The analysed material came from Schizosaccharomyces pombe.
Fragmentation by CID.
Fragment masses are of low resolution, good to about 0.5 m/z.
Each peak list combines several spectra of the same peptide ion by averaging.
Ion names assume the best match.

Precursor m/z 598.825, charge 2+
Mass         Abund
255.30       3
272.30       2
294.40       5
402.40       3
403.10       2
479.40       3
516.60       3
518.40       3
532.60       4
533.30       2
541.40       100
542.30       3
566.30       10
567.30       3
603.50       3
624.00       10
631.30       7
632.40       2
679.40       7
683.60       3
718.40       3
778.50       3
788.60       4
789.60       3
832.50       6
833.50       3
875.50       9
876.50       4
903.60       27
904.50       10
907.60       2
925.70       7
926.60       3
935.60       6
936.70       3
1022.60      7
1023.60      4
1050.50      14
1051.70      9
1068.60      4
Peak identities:
294.40 → y2
479.40 → y5
566.30 → y6
679.40 → y7
778.50 → y8
925.70 → y9
541.40 → y10(2+)
272.30 → b2
518.40 → b4
631.30 → b5
718.40 → b6
832.50 → b8
903.60 → b9
1050.50 → b10
907.60 → y9-18
255.30 → b2-17
875.50 → a9
1022.60 → a10
567.30 → y6 13C
632.40 → b5 13C
833.50 → b8 13C
904.50 → b9 13C
926.60 → y9 13C
1051.70 → b10 13C
Possible sequences:
- DRFVISGGAFK	0.99
Mods: none
Calculated monoisotopic mass: 1195.6350 Da
Intensity explained: 80%
Order taken from the database: none